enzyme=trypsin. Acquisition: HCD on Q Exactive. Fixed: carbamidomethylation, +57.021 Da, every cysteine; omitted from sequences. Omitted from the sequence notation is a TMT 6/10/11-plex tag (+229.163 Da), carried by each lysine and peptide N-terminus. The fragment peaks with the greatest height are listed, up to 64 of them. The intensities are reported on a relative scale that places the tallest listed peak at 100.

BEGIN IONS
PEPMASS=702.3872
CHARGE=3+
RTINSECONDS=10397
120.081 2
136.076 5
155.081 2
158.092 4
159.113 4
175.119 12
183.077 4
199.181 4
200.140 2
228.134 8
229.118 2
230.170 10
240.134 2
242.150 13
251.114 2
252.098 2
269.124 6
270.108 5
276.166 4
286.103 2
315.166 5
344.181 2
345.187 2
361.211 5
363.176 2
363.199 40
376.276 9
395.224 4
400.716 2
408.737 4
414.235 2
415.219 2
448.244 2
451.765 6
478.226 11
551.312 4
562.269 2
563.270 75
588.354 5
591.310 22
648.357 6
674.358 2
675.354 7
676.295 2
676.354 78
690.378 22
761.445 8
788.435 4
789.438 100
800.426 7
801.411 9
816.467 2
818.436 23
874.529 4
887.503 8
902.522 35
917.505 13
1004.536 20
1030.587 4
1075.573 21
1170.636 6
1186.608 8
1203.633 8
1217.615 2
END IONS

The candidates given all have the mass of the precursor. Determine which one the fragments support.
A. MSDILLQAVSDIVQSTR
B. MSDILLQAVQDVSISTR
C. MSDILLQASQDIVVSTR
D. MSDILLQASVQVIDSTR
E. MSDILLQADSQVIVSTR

Final answer: D, MSDILLQASVQVIDSTR.

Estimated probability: 99%
Fragment ions:
* 158.092 = y1-NH3
* 175.119 = y1
* 200.140 = int(VQ-CO)
* 228.134 = int(VQ)
* 229.118 = int(DI)
* 230.170 = tag ion
* 242.150 = int(LQ)
* 276.166 = y2
* 315.166 = int(SVQ)
* 345.187 = y3-H2O
* 361.211 = b1
* 363.199 = y3
* 400.716 = y7-H2O^2+
* 414.235 = int(SVQV)
* 415.219 = int(VIDS)
* 448.244 = b2
* 478.226 = y4
* 563.270 = b3
* 591.310 = y5
* 648.357 = a4
* 676.354 = b4
* 690.378 = y6
* 761.445 = a5
* 789.438 = b5
* 800.426 = y7-H2O
* 801.411 = y7-NH3
* 818.436 = y7
* 874.529 = a6
* 902.522 = b6
* 917.505 = y8
* 1004.536 = y9
* 1030.587 = b7
* 1075.573 = y10
* 1170.636 = b9-H2O
* 1186.608 = y11-NH3
* 1203.633 = y11